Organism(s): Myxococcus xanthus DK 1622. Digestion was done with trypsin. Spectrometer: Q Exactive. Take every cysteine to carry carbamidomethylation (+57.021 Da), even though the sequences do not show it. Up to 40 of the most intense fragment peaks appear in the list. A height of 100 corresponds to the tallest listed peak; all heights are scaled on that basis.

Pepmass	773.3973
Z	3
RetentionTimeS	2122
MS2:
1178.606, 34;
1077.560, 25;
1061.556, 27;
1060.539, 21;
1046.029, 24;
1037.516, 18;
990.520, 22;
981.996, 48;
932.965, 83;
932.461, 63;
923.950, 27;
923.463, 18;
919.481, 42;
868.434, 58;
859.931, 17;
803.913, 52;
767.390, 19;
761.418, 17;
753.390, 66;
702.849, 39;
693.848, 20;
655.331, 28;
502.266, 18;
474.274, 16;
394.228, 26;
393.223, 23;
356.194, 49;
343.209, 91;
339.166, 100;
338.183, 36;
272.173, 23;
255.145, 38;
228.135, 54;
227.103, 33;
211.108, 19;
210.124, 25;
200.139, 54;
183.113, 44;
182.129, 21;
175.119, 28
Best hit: QVQVQETPVPAATPEREDAPR
Reliability: confident, 99%
Elemental formula: C98H160N30O35 | Monoisotopic mass: 2317.1662 Da | Precursor error: +1.7 ppm | Bonds covered: 10 of 20 | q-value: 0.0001 | Source protein: Non-ribosomal peptide synthetase/polyketide synthase (MXAN_3779, Q1D5W2) | Protein positions: 7336-7356 | Organism: Myxococcus xanthus | Residues whose order the peaks leave open: Q1-V2, P8-V9, P10-D18
Peak assignments:
175.119	y1
272.173	y2
343.209	y3
655.331	y12²⁺
753.390	y14²⁺
803.913	y15²⁺
868.434	y16²⁺
932.461	y17²⁺
981.996	y18²⁺
1046.029	y19²⁺
228.135	b2
356.194	b3
255.145	y2-NH3
923.463	y17-H2O²⁺
923.950	y17-NH3²⁺
1037.516	y19-NH3²⁺
210.124	b2-H2O
211.108	b2-NH3
338.183	b3-H2O
339.166	b3-NH3
200.139	a2
767.390	precursor-H2O³⁺
227.103	int PE
932.965	y17²⁺ iso1
Likely interfering peptide: AAPETSASAEVSITGR, charge 2, m/z 773.89; its peaks: y7 761.418, y9 919.481, y10 990.520, y11 1077.560, y12 1178.606